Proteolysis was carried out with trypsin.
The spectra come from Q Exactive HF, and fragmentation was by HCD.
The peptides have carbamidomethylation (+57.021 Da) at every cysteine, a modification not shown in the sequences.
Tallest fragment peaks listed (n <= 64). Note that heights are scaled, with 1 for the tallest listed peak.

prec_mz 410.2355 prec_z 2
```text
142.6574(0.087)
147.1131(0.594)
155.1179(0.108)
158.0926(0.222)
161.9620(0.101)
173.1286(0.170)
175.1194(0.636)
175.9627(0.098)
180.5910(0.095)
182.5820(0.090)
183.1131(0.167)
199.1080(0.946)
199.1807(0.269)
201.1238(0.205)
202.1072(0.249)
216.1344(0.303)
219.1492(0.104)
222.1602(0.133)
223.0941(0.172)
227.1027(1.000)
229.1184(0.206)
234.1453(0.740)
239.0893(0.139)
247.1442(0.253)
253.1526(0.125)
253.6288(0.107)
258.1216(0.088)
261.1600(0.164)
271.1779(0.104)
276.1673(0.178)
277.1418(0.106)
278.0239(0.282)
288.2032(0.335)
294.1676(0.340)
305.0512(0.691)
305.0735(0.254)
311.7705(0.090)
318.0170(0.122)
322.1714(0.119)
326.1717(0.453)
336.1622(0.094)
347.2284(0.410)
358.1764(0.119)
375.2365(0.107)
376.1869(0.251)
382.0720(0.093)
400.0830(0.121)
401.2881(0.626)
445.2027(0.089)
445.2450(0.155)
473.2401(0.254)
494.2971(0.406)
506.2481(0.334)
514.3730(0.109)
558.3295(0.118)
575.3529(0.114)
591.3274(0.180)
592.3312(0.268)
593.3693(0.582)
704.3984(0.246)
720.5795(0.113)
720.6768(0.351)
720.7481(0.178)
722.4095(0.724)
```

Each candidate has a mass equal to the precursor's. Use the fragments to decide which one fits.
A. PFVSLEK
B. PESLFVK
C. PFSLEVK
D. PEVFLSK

PEVFLSK, listed as D.

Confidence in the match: confident, 99%
Assigned peaks:
| m/z | ion |
|---|---|
| 147.11 | y(1) +K |
| 234.15 | y(2) +S |
| 347.23 | y(3) +L |
| 494.30 | y(4) +F |
| 593.37 | y(5) +V |
| 722.41 | y(6) +E |
| 227.10 | b(2) +PE |
| 326.17 | b(3) +V |
| 473.24 | b(4) +F |
| 216.13 | y(2)-18 |
| 575.35 | y(5)-18 |
| 704.40 | y(6)-18 |
| 199.11 | a(2) |
| 445.25 | a(4) |
| 173.13 | internal-LS-28 |
| 183.11 | internal-LS-18 |
| 201.12 | internal-LS |
| 219.15 | internal-VF-28 |
| 229.12 | internal-EV |
| 247.14 | internal-VF |
| 261.16 | internal-FL |
| 358.18 | internal-EVF-18 |
| 376.19 | internal-EVF |